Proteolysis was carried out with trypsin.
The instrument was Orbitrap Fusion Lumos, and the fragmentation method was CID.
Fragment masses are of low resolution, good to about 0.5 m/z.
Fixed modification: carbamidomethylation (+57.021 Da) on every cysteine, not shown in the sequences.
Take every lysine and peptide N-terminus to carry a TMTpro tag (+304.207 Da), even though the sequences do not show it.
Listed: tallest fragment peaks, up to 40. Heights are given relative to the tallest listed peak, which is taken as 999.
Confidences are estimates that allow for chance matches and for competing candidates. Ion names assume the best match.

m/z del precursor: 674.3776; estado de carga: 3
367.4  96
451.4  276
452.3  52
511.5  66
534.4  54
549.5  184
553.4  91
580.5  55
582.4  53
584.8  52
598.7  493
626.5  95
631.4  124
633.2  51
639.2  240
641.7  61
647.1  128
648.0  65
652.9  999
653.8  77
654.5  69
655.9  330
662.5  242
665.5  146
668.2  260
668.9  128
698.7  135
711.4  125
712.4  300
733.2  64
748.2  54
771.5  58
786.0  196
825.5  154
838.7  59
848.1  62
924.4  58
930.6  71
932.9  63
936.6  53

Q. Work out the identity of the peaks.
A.
451.4,y1 +K
711.4,y3 +LM[Oxidation]
825.5,y4 +N
698.7,y9 2+
626.5,b3 +AHL
655.9,b9 2+
712.4,b10 2+ +L
786.0,b11 2+ +M[Oxidation]
647.1,b9-H2O 2+
549.5,b7 2+ or y11 3+
598.7,b8 2+ or y2
452.3,y1 iso1

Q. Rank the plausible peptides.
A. AHLPDVCVNLM[Oxidation]K [99%]

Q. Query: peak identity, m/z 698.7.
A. The peak at m/z 698.7 is the ion y9 2+, which here means the last 9 residues (PDVCVNLMK), charge 2+.

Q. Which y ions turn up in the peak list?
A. y1, y3, y4 and y9.

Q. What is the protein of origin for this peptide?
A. DNA-dependent protein kinase catalytic subunit (PRKDC, P78527), residues 1393 to 1404.